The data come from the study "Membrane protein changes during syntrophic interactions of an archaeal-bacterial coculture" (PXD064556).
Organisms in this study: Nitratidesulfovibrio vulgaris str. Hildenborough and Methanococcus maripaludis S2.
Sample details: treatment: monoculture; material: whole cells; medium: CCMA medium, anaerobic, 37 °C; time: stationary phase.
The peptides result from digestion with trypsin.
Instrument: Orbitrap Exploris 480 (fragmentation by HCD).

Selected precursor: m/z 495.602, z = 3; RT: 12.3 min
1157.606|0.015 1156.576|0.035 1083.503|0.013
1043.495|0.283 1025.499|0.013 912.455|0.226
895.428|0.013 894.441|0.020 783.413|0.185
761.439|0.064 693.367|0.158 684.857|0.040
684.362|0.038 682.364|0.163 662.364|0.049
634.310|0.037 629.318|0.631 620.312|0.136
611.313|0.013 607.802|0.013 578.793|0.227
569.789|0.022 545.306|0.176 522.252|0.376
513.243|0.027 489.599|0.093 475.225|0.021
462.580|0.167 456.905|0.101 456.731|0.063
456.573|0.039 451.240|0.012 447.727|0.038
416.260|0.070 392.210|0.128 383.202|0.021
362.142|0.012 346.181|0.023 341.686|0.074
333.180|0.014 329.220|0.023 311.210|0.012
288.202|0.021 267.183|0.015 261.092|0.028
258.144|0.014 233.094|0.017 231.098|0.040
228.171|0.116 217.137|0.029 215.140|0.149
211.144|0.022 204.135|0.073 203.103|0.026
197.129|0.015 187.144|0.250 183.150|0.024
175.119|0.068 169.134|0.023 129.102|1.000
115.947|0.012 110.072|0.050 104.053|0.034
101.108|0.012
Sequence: VKTLMETHEQIR
Confidence: 0.99
Modifications: none
Molecular formula: C63H109N19O20S
Bonds covered: 11 of 11
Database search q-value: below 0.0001
From protein: Elongation factor 2 (fusA, Q6LXI2)
Residues: 11-22
Organism: Methanococcus maripaludis
Neutral mass: 1483.784 Da
Peaks accounted for: 101.11 imm(K) | 104.05 imm(M) | 110.07 imm(H) | 175.12 y1+ | 187.14 int. TL-CO | 197.13 int. TL-H2O | 203.10 int. ET-CO | 211.14 b2-NH3+ | 215.14 int. TL | 228.17 b2+ | 231.10 int. ET | 233.09 int. ME-CO | 261.09 int. ME | 288.20 y2+ | 311.21 b3-H2O+ | 329.22 b3+ | 341.69 y5++ | 346.18 int. TLM | 362.14 int. MET | 383.20 y6-H2O++ | 392.21 y6++ | 416.26 y3+ | 447.73 y7-H2O++ | 456.73 y7++ | 462.58 y11+++ | 475.23 int. TLME | 489.60 precursor-H2O+++ | 513.24 y8-H2O++ | 522.25 y8++ | 545.31 y4+ | 569.79 y9-H2O++ | 578.79 y9++ | 620.31 y10-H2O++ | 629.32 y10++ | 682.36 y5+ | 684.86 y11-NH3++ | 693.37 y11++ | 783.41 y6+ | 894.44 y7-H2O+ | 895.43 y7-NH3+ | 912.46 y7+ | 1043.50 y8+ | 1156.58 y9+